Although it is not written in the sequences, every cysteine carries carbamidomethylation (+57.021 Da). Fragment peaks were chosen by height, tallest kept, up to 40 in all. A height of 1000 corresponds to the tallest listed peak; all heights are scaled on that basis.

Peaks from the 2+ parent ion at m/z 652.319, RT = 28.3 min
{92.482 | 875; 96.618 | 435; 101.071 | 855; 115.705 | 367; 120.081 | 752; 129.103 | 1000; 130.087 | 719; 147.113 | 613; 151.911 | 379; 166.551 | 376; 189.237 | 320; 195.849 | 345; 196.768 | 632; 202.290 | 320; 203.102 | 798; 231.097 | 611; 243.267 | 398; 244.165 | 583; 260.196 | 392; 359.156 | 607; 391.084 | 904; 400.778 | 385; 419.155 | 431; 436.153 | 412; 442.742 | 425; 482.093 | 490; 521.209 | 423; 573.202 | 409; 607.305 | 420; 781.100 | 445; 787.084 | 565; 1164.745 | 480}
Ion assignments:
  129.10 y1-18
  101.07 imm Q
  203.10 a2
  130.09 y1-17
  147.11 y1
  231.10 b2
  359.16 b3
  244.17 y2
Best candidate: TEQVQNCLSPK
Probability: 0.90
Elemental formula: C53H90N16O20S | Calculated monoisotopic mass: 1302.6238 Da | Bonds covered: 4 of 10 | Neutral mass: 1302.623 Da | Order not fixed by the main ion series: T1-E2, V4-S9

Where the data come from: The sample is from Dicentrarchus labrax. The sample: material: liver; time: 85 days of feeding. The peptides result from digestion with trypsin. These spectra were measured on Q Exactive.